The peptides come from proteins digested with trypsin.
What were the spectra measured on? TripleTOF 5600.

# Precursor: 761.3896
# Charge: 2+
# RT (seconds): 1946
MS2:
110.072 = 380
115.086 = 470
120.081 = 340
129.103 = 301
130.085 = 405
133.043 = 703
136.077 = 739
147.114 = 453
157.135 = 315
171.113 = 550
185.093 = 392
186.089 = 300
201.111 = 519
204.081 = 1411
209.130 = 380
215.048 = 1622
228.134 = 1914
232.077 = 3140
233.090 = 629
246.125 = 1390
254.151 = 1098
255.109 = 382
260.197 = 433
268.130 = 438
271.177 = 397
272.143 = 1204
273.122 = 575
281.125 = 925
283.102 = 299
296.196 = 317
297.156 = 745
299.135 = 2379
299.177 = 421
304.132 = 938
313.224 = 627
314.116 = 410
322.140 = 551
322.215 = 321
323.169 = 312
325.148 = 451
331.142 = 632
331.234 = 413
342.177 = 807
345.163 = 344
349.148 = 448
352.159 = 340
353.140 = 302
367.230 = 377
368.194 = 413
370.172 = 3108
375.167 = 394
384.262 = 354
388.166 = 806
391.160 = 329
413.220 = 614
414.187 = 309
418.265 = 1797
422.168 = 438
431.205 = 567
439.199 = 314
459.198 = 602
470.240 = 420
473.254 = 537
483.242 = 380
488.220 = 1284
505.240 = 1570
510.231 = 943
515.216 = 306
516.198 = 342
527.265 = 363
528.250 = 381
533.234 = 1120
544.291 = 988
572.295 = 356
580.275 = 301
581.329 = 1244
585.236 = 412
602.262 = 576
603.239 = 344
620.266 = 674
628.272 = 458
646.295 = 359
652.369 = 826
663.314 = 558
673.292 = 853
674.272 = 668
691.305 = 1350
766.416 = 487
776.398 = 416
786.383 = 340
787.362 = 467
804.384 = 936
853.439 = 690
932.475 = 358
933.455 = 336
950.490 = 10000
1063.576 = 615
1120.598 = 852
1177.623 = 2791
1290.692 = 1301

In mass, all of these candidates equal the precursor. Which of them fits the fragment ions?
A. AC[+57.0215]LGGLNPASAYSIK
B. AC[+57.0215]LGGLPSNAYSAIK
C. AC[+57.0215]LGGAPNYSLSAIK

The peptide is AC[+57.0215]LGGLPSNAYSAIK (B). Looking at matched b and y ions, we get 12 for A, 17 for B and 11 for C.

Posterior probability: 99%
Ion assignments: y1-H2O at 129.103, y1-NH3 at 130.085, imm(C(cam)) at 133.043, imm(Y) at 136.077, y1 at 147.114, a2 at 204.081, int(LGG) at 228.134, b2 at 232.077, y2 at 260.197, int(PSN-H2O) at 281.125, int(PSN) at 299.135, y3-H2O at 313.224, int(AYS) at 322.140, int(C[+57.0215]LG) at 331.142, y3 at 331.234, b3 at 345.163, int(NAY) at 349.148, int(PSNA) at 370.172, int(C[+57.0215]LGG) at 388.166, y4 at 418.265, a5 at 431.205, b5 at 459.198, int(PSNAY) at 533.234, a6 at 544.291, b6 at 572.295, y5 at 581.329, int(PSNAYS) at 620.266, y6 at 652.369, y7 at 766.416, y8 at 853.439, y9-H2O at 932.475, y9-NH3 at 933.455, y9 at 950.490, y10 at 1063.576, y11 at 1120.598, y12 at 1177.623, y13 at 1290.692